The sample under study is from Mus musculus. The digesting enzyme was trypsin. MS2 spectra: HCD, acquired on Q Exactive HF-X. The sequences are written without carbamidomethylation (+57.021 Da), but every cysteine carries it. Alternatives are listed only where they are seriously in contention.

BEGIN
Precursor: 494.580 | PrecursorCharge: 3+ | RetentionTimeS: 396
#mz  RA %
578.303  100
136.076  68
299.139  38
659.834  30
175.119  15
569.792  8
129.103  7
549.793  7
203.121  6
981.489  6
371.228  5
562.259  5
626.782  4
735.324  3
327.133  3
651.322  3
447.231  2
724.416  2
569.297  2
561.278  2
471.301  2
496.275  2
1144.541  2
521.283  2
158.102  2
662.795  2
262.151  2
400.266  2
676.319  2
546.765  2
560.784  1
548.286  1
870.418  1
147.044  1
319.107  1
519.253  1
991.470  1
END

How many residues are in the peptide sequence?
A total of 14 residues.

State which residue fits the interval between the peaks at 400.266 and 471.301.
Delta = 71.035; match: alanine (A) (residue mass 71.037).

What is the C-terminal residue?
That is arginine (R).

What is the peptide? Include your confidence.
YYGGGNEGGRAPKR
Reliability: 0.99

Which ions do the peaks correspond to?
175.119: y1, 400.266: y3, 471.301: y4, 371.228: y7^2, 521.283: y10^2, 549.793: y11^2, 578.303: y12^2, 659.834: y13^2, 327.133: b2, 724.416: y7-17, 569.297: y12-18^2, 569.792: y12-17^2, 651.322: y13-17^2, 299.139: a2, 136.076: immonium Y

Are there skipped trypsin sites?
Total missed: 2 (after R10 and K13).

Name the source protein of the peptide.
Heterogeneous nuclear ribonucleoprotein L (Hnrnpl, Q8R081), residues 47 to 60.

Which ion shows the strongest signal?
What appears at m/z 578.303 is y12^2, namely the last 12 residues (GGGNEGGRAPKR), charge 2+.